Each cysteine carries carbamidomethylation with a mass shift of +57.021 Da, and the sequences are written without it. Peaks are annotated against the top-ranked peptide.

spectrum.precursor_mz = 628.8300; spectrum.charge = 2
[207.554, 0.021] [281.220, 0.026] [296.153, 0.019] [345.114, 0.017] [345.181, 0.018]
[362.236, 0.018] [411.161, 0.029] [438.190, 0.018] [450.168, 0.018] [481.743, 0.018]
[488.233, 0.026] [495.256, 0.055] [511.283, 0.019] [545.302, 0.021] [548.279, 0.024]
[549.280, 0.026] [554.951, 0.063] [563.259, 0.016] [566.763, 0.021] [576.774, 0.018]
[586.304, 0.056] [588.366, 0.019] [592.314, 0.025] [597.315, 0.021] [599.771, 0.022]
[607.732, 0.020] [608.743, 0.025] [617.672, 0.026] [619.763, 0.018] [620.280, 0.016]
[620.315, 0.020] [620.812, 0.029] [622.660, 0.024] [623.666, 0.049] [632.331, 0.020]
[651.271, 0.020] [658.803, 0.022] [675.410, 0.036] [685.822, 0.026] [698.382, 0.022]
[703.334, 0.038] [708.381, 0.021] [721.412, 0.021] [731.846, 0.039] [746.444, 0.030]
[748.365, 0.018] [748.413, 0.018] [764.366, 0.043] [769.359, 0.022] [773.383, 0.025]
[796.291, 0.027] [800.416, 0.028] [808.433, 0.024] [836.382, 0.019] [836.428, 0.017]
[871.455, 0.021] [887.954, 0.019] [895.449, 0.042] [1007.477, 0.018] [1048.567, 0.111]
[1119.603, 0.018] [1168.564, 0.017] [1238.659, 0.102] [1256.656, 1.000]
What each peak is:
588.366	y5
675.410	y6 +S
746.444	y7 +A
1048.567	y11
1119.603	y12 +A
895.449	b10
345.181	y3-NH3
764.366	b9-H2O
620.315	parent-NH3^2+
1256.656	parent
620.812	parent-NH3^2+ iso1
Proposed peptide: HASSGAASLLSQK
P(correct): 90%
PTMs: none; Monoisotopic mass: 1255.6521 Da; Mass error: -5.3 ppm; Share of listed intensity explained: 50%; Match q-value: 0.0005; Protein match: Aspartate carbamoyltransferase catalytic subunit (pyrB, Q9A5K4); Species: Caulobacter vibrioides; Neutral mass: 1255.645 Da; Residues the ladder does not order: S3-A6, S11-K13

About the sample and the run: This sample is of Caulobacter vibrioides NA1000 origin. Sample conditions: strain: NA1000; medium: PYE. Digest: trypsin. Instrument: timsTOF Pro.